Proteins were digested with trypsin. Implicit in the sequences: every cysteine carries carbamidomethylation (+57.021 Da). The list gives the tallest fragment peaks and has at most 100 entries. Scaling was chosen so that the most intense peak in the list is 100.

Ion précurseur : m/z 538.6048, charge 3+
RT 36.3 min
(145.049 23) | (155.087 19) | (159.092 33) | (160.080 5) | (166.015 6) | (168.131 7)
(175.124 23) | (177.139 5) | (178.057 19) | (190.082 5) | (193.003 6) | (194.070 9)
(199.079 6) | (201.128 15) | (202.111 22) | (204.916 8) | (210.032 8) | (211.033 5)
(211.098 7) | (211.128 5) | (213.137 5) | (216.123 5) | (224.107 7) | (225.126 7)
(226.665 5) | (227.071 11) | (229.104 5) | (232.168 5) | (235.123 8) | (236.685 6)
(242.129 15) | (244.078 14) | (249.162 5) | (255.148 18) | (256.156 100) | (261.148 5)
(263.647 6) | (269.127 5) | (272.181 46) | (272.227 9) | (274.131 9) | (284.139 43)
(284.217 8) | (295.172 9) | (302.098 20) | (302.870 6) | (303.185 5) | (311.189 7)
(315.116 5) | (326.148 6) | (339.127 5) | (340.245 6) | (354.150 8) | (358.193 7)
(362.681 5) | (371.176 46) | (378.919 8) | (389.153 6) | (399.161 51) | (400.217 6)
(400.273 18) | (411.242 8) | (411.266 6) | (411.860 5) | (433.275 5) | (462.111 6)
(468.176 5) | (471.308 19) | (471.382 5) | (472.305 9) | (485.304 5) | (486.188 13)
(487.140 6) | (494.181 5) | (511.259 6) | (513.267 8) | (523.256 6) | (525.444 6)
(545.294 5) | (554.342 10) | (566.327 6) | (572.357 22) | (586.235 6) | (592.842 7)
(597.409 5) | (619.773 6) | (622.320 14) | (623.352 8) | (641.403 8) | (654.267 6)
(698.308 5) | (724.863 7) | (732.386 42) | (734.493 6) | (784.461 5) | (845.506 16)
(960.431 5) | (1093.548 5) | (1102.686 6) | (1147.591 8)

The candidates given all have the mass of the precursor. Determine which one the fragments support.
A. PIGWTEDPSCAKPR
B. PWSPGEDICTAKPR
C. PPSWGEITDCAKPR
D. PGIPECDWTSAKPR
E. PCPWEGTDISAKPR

B
Matched b and y ions by option: 4 for A, 9 for B, 5 for C, 6 for D and 4 for E.

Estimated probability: 0.99
Assigned peaks:
Imm-W	159.092
y1	175.124
y2-NH3	255.148
a2	256.156
y2	272.181
b2	284.139
int(GED)	302.098
y6-NH3++	358.193
b3	371.176
int(DIC)	389.153
int(PGED)	399.161
y3	400.273
y4	471.308
y4 isotope	472.305
y9++	545.294
y5-H2O	554.342
y5	572.357
y11++	622.320
y6	732.386
y7	845.506